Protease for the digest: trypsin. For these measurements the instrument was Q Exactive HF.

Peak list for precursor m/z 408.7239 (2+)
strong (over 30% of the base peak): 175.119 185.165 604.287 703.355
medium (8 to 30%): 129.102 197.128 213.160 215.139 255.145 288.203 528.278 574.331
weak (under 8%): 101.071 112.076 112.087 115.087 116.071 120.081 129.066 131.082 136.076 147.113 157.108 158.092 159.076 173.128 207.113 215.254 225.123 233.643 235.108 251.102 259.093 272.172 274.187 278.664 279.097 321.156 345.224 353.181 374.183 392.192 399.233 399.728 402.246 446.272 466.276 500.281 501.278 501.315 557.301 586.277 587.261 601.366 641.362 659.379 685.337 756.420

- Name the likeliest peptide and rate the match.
  LVPSMGGR (90%)

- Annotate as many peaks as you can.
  {"y1": 175.12, "y6": 604.29, "y7": 703.36, "b2": 213.16, "y1-H2O": 157.11, "y1-NH3": 158.09, "y6-H2O": 586.28, "y6-NH3": 587.26, "a2": 185.17, "internal VP": 197.13, "immonium R-NH3": 112.09}

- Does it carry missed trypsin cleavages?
  Count: 0.

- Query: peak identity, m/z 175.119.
  For m/z 175.119, the assignment is y1: the last residue (R), charge 1+.